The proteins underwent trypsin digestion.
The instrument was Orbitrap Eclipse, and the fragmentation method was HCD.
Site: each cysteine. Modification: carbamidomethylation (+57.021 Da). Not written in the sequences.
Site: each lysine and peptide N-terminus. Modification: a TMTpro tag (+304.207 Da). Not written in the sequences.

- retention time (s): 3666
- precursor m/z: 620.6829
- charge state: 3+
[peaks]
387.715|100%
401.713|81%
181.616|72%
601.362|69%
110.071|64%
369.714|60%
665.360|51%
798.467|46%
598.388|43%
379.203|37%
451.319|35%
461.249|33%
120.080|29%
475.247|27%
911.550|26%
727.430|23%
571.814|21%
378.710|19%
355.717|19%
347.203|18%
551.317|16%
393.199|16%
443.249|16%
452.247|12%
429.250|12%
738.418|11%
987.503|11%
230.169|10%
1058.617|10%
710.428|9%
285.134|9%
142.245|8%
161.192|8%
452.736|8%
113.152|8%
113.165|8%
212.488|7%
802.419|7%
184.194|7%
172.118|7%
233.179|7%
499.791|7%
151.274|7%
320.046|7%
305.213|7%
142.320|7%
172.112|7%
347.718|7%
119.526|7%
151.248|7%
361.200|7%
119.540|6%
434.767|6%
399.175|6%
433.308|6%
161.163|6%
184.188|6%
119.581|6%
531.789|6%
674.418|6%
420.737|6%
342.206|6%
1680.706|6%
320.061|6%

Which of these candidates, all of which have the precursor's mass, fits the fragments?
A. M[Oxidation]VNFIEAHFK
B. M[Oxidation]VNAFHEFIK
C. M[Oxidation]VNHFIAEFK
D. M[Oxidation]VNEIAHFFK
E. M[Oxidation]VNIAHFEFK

Select C (M[Oxidation]VNHFIAEFK).

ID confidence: confident, 99%
Peak assignments:
110.071  immonium H
120.080  immonium F
285.134  internal-HF
305.213  tag ion
393.199  b4-NH3++
399.175  internal-NHF
401.713  b4++
433.308  y1-H2O
451.319  y1
452.247  b1
475.247  b5++
531.789  b6++
551.317  b2
598.388  y2
601.362  b3-CH4SO
665.360  b3
727.430  y3
738.418  b4-CH4SO
798.467  y4
802.419  b4
911.550  y5
1058.617  y6